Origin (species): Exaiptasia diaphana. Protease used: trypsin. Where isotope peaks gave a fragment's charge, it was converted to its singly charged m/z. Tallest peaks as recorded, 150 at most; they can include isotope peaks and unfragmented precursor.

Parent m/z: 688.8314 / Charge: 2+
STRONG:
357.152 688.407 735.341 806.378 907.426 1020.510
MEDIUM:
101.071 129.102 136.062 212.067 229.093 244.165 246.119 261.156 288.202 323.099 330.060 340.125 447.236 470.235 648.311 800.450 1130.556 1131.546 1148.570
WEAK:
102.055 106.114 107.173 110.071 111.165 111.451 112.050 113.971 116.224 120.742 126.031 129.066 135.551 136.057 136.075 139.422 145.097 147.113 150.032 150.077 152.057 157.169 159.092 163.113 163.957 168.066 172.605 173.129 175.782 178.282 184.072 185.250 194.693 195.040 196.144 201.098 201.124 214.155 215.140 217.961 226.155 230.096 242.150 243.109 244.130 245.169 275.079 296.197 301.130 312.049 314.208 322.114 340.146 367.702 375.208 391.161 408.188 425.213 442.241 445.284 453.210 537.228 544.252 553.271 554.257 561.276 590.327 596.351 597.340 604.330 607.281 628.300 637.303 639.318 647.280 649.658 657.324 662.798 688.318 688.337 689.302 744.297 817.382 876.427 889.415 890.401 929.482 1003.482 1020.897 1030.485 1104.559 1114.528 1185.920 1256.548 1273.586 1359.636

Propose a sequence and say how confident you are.
NNQITASSNWNK (near certain, 99%)

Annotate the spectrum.
y8 907.426
y9 1020.510
b3 357.152
y7 806.378
y6 735.341
b2 229.093
b3-NH3 340.125
y10 1148.570
y5 648.311
b4 470.235
b2-NH3 212.067
y10-NH3 1131.546
y10-H2O 1130.556
imm. Q 101.071
y1-H2O 129.102
y3 447.236
y2 261.156
y1 147.113
b4-NH3 453.210
int. NQ 243.109
y8-NH3 890.401
int. QI-CO 214.155
y8-H2O 889.415
int. QI 242.150
a4 442.241
y4 561.276
a2 201.098
b5-H2O 553.271
b2+i 230.096
int. NW 301.130
b5-NH3 554.257
y9-NH3 1003.482
int. IT 215.140
y4-NH3 544.252
imm. W 159.092
y2-NH3 244.130